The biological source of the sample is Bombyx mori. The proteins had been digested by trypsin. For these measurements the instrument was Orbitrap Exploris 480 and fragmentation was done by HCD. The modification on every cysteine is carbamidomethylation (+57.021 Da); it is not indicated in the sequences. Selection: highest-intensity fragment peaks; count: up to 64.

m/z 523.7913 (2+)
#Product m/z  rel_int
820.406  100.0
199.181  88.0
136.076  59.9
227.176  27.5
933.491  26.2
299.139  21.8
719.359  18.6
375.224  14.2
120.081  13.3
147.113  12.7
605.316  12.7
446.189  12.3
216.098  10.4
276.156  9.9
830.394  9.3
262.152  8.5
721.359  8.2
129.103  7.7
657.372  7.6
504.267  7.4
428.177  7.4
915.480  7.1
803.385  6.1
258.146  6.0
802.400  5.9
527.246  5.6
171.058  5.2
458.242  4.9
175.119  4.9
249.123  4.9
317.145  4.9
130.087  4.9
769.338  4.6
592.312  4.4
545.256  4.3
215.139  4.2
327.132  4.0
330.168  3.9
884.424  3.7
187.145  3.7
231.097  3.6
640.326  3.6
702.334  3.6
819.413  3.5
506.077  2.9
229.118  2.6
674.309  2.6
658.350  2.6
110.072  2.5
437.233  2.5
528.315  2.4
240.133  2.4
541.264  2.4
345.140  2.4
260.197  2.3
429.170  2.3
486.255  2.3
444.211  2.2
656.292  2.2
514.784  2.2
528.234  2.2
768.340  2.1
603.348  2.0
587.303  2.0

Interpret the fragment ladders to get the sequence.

Charge 2+ and m/z 523.7913 put the neutral mass of the precursor at 1045.568 Da.

The y ladder begins at 19.018 (water plus a proton) and is read from the C-terminus:
y1 147.113: +128.095 = K
y2 276.156: +129.043 = E
y3 375.224: +99.068 = V
y4 504.267: +129.043 = E
y5 605.316: +101.049 = T
y6 719.359: +114.043 = N
y7 820.406: +101.047 = T
y8 933.491: +113.085 = L/I
Gap between the last y ion and the whole peptide (MH+): 113.08 = L/I

It matches ILTNTEVEK, which is 1045.566 Da by calculation. Telling L from I takes more than these masses.

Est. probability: 99%
Matched peaks:
129.103  y1-H2O
130.087  y1-NH3
147.113  y1
187.145  int(LT-CO)
199.181  a2
215.139  int(LT)
216.098  int(TN)
227.176  b2
229.118  int(EV)
231.097  int(TE)
258.146  y2-H2O
276.156  y2
317.145  int(TNT)
327.132  int(NTE-H2O)
330.168  int(TEV)
345.140  int(NTE)
375.224  y3
444.211  int(NTEV)
446.189  int(TNTE)
458.242  y8-H2O++
486.255  y4-H2O
504.267  y4
514.784  precursor-H2O++
587.303  y5-H2O
605.316  y5
702.334  y6-NH3
719.359  y6
802.400  y7-H2O
803.385  y7-NH3
820.406  y7
915.480  y8-H2O
933.491  y8